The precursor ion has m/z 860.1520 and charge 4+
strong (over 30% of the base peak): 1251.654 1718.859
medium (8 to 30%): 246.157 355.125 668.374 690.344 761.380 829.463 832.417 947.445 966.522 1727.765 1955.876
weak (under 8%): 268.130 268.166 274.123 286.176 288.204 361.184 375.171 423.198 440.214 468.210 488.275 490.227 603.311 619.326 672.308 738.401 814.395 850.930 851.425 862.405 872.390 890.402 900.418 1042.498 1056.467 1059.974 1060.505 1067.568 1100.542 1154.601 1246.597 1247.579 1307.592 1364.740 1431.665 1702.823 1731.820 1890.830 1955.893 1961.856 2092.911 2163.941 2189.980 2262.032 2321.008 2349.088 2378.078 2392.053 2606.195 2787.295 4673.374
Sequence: LTAMAYPEGHPYHHTPIGSMADLDAASLEDAR [probable, 90%]
Modified residues: none
Chemical formula: C149H225N41O49S2
Theoretical neutral mass: 3436.5816 Da
Precursor mass error: -0.8 ppm
Matched intensity: 24%
Backbone bonds with an ion: 13 of 31
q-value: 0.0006
From protein: Protease 3 (ptrA1, A0ABY3YYB7)
Organism: Streptomyces rimosus
Explained peaks:
246.157  y2+
268.166  b3-H2O+
274.123  internal AMA
286.176  b3+
361.184  y3+
375.171  internal TAMA
490.227  y4+
603.311  y5+
690.344  y6+
761.380  y7+
832.417  y8+
947.445  y9+
1246.597  y12+
1731.820  y17+
2349.088  y22-H2O+
2378.078  b22+
2606.195  b24+
2787.295  y26+

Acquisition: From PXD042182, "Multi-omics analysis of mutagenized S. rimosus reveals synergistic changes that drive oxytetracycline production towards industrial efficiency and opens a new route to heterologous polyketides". The sample was sourced from Streptomyces rimosus subsp. rimosus. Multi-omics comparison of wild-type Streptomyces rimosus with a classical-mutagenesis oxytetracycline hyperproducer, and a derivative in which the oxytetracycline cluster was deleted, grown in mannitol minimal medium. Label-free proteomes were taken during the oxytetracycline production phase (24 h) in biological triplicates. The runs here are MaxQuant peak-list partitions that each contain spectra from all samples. Sample conditions: material: cells. Proteins were subjected to digestion with trypsin. The data come from Q Exactive HF. Multiply charged fragments may be listed at their singly charged m/z, since the data were charge-deconvoluted.